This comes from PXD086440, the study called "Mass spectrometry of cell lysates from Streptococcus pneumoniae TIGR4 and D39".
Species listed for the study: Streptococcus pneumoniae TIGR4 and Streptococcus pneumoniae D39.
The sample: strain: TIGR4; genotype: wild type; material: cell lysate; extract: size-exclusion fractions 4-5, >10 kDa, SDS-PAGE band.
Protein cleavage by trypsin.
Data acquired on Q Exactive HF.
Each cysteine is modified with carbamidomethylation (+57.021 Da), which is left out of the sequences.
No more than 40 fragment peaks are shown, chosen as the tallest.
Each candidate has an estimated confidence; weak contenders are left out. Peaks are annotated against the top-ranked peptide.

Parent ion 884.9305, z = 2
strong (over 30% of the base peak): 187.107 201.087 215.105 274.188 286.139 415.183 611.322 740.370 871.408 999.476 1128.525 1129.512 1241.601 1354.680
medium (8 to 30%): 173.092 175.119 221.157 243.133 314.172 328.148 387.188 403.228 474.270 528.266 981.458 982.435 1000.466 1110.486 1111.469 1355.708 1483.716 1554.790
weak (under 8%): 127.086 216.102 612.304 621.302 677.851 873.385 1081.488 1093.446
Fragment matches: AE-28 internal 173.09; y1 175.12; a2 187.11; AE internal 201.09; b2 215.11; EI internal 243.13; y2 274.19; b3 286.14; AEI internal 314.17; a4 387.19; y3 403.23; b4 415.18; y4 474.27; b5 528.27; y5 611.32; y10-18(2+) 612.30; y10(2+) 621.30; y11(2+) 677.85; y6 740.37; y7 871.41; y8-18 981.46; y8-17 982.44; y8 999.48; y9-18 1110.49; y9-17 1111.47; y9 1128.53; y10 1241.60; y11 1354.68; y12 1483.72
Proposed peptide: DVAEILEQMEHAEVR (secure)
Modifications: none
Elemental formula: C74H121N21O27S
Theoretical neutral mass: 1767.8461 Da
Explained intensity: 88%
Cleavages seen: 13 of 14
Species: Streptococcus pneumoniae
Observed mass: 1767.846 Da
Order taken from the database: D1-V2